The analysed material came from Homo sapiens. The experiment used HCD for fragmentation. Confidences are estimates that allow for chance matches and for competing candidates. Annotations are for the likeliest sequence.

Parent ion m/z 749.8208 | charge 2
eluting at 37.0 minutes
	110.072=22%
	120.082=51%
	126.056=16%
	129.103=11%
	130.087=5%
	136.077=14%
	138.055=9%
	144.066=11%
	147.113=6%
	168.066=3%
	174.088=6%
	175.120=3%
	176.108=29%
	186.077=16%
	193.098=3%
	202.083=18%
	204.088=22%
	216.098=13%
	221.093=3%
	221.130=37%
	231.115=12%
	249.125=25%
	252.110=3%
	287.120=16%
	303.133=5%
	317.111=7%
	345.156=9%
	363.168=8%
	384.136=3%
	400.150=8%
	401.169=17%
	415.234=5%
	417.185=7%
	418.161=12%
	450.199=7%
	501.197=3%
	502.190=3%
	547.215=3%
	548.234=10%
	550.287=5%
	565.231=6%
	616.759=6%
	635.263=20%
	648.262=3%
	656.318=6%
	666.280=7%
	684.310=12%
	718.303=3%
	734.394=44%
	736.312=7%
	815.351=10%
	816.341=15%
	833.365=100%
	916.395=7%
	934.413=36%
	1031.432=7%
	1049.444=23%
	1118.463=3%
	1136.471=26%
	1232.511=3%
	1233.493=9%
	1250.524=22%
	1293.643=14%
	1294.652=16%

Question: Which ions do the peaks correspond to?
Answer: 110.072 -> Imm-H, 120.082 -> Imm-F, 174.088 -> int NS-CO, 202.083 -> int NS, 216.098 -> int TN, 221.130 -> a2, 231.115 -> b2-H2O, 249.125 -> b2, 252.110 -> int NH, 287.120 -> y2, 303.133 -> int TNS, 317.111 -> int NSD, 345.156 -> b3-H2O, 363.168 -> b3, 384.136 -> y3-NH3, 401.169 -> int SDTP, 417.185 -> y7^2, 418.161 -> int TNSD, 450.199 -> b4, 547.215 -> b5-H2O, 548.234 -> y4, 565.231 -> b5, 616.759 -> y11-H2O^2, 635.263 -> y5, 648.262 -> b6-H2O, 666.280 -> b6, 684.310 -> int PTSFNH, 718.303 -> y6-H2O, 736.312 -> y6, 815.351 -> y7-H2O, 816.341 -> y7-NH3, 833.365 -> y7, 916.395 -> y8-H2O, 934.413 -> y8, 1031.432 -> y9-H2O, 1049.444 -> y9, 1118.463 -> y10-H2O, 1136.471 -> y10, 1232.511 -> y11-H2O, 1233.493 -> y11-NH3, 1250.524 -> y11

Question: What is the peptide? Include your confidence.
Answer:
- FTNSDTPTSFNHM [99%]

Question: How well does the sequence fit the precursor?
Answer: That is an error of +5.1 ppm, since the calculated m/z is 749.8170.

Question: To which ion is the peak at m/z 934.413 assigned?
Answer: The peak at m/z 934.413 is assigned to y8, which represents the last 8 residues (TPTSFNHM), charge 1+.

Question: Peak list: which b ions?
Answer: b2, b3, b4, b5 and b6.